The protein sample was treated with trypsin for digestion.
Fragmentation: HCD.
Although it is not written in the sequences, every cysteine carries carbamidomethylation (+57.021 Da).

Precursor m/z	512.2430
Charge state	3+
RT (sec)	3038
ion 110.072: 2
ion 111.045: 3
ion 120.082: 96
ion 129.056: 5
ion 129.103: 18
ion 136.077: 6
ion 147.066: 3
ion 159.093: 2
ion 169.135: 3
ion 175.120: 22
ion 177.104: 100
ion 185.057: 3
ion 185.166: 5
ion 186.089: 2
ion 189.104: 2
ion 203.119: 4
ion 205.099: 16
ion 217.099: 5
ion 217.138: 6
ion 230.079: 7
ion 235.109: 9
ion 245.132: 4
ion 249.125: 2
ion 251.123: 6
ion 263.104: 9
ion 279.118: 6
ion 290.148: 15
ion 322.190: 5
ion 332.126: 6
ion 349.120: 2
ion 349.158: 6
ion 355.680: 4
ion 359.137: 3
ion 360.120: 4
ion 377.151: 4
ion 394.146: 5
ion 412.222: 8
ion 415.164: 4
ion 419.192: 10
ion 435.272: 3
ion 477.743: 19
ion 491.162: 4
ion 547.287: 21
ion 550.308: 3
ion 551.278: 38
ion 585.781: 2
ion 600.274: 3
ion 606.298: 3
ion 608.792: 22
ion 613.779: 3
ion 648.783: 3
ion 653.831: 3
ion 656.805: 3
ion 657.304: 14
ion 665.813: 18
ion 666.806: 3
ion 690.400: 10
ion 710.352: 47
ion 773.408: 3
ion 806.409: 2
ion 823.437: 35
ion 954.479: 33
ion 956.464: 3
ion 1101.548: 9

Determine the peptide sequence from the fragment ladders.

At charge 3+, a precursor m/z of 512.2430 gives a neutral mass of 1533.707 Da.

Starting from water plus a proton (19.018), the y series reads from the C-terminus:
y1 175.120: +156.102 = R
y2 290.148: +115.028 = D
y3 419.192: +129.044 = E
y4 547.287: +128.095 = K
y5 710.352: +163.065 = Y
y6 823.437: +113.085 = L/I
y7 954.479: +131.042 = M
y8 1101.548: +147.069 = F
Gap between the last y ion and the whole peptide (MH+): 433.17 = a stretch of undetermined residues

So far the sequence reads [433.17]FMLYKEDR, with masses in place of the unread parts. L stands for leucine or isoleucine, which have the same mass.

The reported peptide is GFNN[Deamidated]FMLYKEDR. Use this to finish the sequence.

433.17 = GFNN[Deamidated] (calculated 433.160)
Its calculated mass is 1533.692 Da, and the precursor gives 1533.707.

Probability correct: 98%
Annotation: 120.082 imm(F), 136.077 imm(Y), 175.120 y1, 177.104 a2, 205.099 b2, 217.138 ML-CO internal, 230.079 NN[Deamidated] internal, 235.109 N[Deamidated]F-CO internal, 245.132 ML internal, 251.123 FM-CO internal, 263.104 N[Deamidated]F internal, 279.118 FM internal, 290.148 y2, 355.680 y5++, 377.151 FNN[Deamidated] internal, 394.146 N[Deamidated]FM internal, 412.222 y6++, 419.192 y3, 477.743 y7++, 547.287 y4, 551.278 y8++, 600.274 y9-NH3++, 608.792 y9++, 656.805 y10-H2O++, 657.304 y10-NH3++, 665.813 y10++, 710.352 y5, 806.409 y6-NH3, 823.437 y6, 954.479 y7, 1101.548 y8